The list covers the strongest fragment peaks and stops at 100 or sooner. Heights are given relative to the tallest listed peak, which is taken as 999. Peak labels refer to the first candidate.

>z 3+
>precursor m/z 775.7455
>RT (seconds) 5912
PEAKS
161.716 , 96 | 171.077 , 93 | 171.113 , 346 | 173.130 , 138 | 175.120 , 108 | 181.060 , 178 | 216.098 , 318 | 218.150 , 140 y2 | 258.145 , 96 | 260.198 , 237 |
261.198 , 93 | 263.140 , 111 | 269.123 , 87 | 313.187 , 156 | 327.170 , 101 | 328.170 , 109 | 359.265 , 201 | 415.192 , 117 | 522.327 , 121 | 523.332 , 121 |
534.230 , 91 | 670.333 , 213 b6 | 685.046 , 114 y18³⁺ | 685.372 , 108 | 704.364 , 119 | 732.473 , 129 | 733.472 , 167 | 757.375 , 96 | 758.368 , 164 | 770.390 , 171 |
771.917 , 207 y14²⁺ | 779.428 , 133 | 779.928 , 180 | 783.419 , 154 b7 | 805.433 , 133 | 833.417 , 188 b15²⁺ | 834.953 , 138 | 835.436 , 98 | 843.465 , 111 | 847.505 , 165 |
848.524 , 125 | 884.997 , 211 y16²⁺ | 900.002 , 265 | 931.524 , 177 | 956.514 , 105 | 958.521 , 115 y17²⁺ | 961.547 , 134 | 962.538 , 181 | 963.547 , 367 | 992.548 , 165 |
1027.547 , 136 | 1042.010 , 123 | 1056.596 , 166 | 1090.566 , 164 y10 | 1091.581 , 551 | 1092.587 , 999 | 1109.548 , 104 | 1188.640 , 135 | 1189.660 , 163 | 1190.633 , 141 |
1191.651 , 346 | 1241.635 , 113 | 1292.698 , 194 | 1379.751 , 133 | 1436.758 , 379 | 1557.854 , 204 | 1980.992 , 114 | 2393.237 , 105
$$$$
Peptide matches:
* SGQHFLIPQRADSLDLSELAK (confidence 90%)
Modifications: none
Formula: C102H165N29O33
Cleavages seen: 8 of 20

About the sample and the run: Organism: Mus musculus. The protein sample was treated with trypsin for digestion. The mass spectrometer used was Orbitrap Exploris 480, with HCD as the fragmentation method.